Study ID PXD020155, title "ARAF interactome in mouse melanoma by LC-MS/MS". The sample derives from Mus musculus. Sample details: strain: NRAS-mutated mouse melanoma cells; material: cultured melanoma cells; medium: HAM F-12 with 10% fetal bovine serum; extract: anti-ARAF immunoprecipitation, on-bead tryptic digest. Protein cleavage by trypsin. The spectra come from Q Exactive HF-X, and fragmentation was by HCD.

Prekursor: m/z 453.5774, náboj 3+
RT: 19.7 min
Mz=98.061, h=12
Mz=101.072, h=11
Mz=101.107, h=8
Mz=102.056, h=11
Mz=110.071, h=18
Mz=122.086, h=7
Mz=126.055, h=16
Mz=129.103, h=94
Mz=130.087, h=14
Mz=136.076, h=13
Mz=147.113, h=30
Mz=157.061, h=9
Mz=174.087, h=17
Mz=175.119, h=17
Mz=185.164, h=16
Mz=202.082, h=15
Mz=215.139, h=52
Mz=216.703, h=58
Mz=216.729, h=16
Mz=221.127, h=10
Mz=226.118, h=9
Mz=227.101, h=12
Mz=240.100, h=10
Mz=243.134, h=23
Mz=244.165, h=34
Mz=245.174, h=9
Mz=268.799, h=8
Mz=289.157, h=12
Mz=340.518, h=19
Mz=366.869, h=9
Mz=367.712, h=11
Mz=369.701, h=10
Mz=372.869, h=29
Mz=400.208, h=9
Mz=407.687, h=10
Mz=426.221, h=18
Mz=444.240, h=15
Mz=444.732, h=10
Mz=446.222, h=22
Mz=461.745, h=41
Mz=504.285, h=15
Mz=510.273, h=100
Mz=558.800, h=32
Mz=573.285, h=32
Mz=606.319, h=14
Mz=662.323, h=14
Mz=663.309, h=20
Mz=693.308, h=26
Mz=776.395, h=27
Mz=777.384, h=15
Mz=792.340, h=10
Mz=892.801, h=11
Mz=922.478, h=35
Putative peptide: LEPPPSPHSNRK [0.99]
PTMs: none
Elemental formula: C59H95N19O18
Theoretical neutral mass: 1357.7102 Da
Precursor error: +0.1 ppm
Cleavages seen: 6 of 11
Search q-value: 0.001
Organism: Mus musculus
Observed mass: 1357.710 Da
Order not shown by the fragments: L1-E2, P5-S6, P7-H8, S9-R11
Explained peaks: 101.11 = Imm-K, 102.06 = Imm-E, 110.07 = Imm-H, 129.10 = y1-H2O+, 130.09 = y1-NH3+, 147.11 = y1+, 215.14 = a2+, 243.13 = b2+, 340.52 = y9+++, 369.70 = y6++, 372.87 = y10+++, 461.75 = y8++, 504.29 = y4+, 510.27 = y9++, 558.80 = y10++, 922.48 = y8+